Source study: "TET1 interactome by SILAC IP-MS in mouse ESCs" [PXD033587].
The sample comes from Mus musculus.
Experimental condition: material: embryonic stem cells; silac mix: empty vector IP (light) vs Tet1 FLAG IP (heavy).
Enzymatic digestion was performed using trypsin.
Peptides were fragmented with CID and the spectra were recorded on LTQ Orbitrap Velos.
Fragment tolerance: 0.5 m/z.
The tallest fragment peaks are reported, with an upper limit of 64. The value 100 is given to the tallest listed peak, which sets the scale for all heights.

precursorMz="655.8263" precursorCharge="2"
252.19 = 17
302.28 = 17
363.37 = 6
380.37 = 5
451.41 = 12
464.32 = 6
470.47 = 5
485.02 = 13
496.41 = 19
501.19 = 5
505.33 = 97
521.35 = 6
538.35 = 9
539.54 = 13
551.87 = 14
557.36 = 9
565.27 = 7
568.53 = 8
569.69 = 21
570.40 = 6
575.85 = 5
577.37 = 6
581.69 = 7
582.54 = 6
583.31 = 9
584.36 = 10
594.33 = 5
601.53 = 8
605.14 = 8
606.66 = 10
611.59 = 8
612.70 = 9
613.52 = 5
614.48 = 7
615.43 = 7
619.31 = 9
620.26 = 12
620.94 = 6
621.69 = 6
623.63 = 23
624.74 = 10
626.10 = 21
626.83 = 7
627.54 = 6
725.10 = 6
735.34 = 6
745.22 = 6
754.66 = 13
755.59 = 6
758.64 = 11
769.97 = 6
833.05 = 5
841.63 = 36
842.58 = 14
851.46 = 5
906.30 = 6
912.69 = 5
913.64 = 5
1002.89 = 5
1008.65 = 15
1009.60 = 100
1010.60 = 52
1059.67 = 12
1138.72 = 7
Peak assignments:
ion	m/z
y2	252.19
y3	380.37
y4	451.41
y5	538.35
y7	754.66
y8	841.63
y9	912.69
y10	1009.60
y10²⁺	505.33
b3	302.28
b5	470.47
b6	557.36
b11	1059.67
y3-NH3	363.37
y5-NH3	521.35
b10-H2O	913.64
y8+i	842.58
y10+i	1010.60
Sequences that fit:
* TAEPASDTSAQPK[Label:13C(6)15N(2)]: 99%
Modifications: a heavy SILAC label on K13 | Chemical formula: C47[13C]6H87N13[15N]2O23 | Intensity explained: 51% | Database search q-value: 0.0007 | Organism: Mus musculus | Precursor neutral mass: 1309.638 Da | Residues the ladder does not order: T1-E3, D7-T8, P12-K13